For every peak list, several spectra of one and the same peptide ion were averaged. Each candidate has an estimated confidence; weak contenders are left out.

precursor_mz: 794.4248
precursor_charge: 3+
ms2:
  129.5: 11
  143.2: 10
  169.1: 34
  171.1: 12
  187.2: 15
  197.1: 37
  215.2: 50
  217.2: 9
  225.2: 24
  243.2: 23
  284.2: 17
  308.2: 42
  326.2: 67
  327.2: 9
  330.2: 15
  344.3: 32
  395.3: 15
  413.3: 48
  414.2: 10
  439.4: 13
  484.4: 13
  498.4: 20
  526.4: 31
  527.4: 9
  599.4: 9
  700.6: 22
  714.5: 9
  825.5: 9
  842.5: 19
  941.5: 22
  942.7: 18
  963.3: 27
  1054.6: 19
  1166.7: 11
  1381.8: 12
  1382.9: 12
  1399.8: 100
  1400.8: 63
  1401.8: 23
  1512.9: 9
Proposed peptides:
1. EITIPVSELPTFLVQDDHLSK 99%
Modifications: none
Formula: C108H173N25O35
Explained intensity: 64%
Bond coverage: 11 of 20
Order taken from the database: E1-I2, P5-E8, P10-F12, H18-K21
Fragment annotation:
ion	m/z
y_4	484.4
y_5 +D	599.4
y_6 +D	714.5
y_7 +Q	842.5
y_8 +V	941.5
y_9 +L	1054.6
y_12 +PTF	1399.8
y_12 2+	700.6
y_13 +L	1512.9
y_17 2+	963.3
b_2 +EI	243.2
b_3 +T	344.3
y_2-NH3	217.2
y_3-NH3	330.2
y_12-H2O	1381.8
b_2-H2O	225.2
b_3-H2O	326.2
b_4-H2O	439.4
a_2	215.2
a_5	526.4
y_7-NH3 or b_15-H2O 2+	825.5
y_12-H2O M+1	1382.9
y_12 M+1	1400.8

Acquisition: Derived from Zea mays. Acquired with HCD fragmentation. Fragment tolerance: 0.5 m/z.